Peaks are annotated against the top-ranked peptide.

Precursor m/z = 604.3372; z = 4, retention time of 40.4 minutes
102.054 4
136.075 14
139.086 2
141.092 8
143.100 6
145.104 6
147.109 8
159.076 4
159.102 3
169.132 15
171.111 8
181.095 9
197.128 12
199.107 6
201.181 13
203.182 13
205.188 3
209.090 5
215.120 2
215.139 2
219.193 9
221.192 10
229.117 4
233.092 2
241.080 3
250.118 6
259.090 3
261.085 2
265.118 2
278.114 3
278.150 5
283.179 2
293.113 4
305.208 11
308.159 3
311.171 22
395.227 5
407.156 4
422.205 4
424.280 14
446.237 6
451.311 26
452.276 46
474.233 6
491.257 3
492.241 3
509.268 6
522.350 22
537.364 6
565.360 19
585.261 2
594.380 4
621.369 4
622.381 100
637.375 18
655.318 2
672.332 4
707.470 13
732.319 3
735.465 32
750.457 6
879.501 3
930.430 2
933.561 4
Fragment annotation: 622.381: b3, 452.276: b1, 735.465: b4, 451.311: y1, 311.171: internal PVN, 522.350: y2, 565.360: b2, 637.375: y3, 169.132: internal PV-28, 136.075: imm. Y, 424.280: a1, 707.470: a4, 197.128: internal PV, 305.208: whole tag, 181.095: internal PT-18, 171.111: internal LG, 199.107: internal PT, 537.364: a2, 474.233: internal PVNY, 509.268: internal PTPVN, 750.457: y4, 395.227: internal PTPV, 672.332: internal PTPVNY, 102.054: imm. E, 594.380: a3, 293.113: internal YE, 933.561: b6, 229.117: internal LD, 241.080: internal EE-18, 259.090: internal EE, 879.501: y5
Possible peptides: {"(+304.21)-FLGIPTPVNYEELDAK(+304.21)": "99%"}
Elemental formula: C98[13C]14H176N24[15N]2O32
Explained intensity: 75%
Cleavages seen: 10 of 15
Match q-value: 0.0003
Protein match: Indolepyruvate oxidoreductase subunit IorA (TEU_00505, A0A097QR43)
Protein positions: 354-369

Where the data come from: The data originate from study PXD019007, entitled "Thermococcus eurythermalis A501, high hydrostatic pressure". Organism of origin: Thermococcus eurythermalis. Sample details: strain: A501; material: cells; medium: Thermococcales rich medium; genome: CP008887-CP008888. Proteolysis was carried out with trypsin. Tandem mass spectra were obtained on TripleTOF 5600.